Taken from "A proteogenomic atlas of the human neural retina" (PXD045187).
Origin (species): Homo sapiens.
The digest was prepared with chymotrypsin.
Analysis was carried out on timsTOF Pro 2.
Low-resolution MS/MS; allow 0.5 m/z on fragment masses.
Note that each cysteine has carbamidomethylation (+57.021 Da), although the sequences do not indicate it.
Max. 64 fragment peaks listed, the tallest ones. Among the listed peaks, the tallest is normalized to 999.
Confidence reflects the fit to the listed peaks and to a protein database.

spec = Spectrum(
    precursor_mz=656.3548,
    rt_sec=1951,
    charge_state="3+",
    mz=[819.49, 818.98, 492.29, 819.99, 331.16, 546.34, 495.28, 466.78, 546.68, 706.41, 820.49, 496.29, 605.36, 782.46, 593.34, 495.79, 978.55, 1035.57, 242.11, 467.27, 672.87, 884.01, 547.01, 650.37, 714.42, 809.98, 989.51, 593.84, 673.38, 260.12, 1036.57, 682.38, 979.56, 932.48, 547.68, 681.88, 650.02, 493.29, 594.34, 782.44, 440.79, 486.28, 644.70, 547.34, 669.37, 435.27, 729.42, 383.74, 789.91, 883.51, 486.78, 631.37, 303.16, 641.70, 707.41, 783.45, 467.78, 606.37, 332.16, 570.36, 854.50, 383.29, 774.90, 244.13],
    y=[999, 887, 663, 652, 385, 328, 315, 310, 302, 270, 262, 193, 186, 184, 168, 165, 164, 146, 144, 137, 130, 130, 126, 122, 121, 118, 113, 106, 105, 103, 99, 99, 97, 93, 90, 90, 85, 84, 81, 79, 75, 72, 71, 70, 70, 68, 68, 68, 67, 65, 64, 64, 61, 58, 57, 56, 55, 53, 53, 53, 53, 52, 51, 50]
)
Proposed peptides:
- DSGAPIKIPVGPETLGRIM(+15.99) [0.99]
Modifications: oxidation on M19; Formula: C86H147N23O27S; Explained intensity: 55%; Cleavages seen: 10 of 18; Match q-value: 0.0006
Peak labels:
- 818.98: y15²⁺
- 492.29: y4
- 331.16: b4
- 546.34: y15³⁺
- 495.28: y9²⁺
- 466.78: y8²⁺
- 706.41: y6
- 605.36: y5
- 782.46: b8
- 593.34: y11²⁺
- 978.55: b10
- 1035.57: b11
- 242.11: b3-H2O
- 672.87: b14-H2O²⁺
- 809.98: y15-H2O²⁺
- 989.51: y9
- 260.12: b3
- 1036.57: b11 isotope
- 979.56: b10 isotope
- 932.48: y8
- 681.88: b14²⁺
- 650.02: y12²⁺
- 493.29: y4 isotope
- 486.28: y9-H2O²⁺
- 669.37: b7
- 435.27: y3
- 729.42: b15-H2O²⁺
- 631.37: b13²⁺
- 707.41: y6 isotope
- 783.45: b8 isotope
- 606.37: y5 isotope
- 854.50: y16²⁺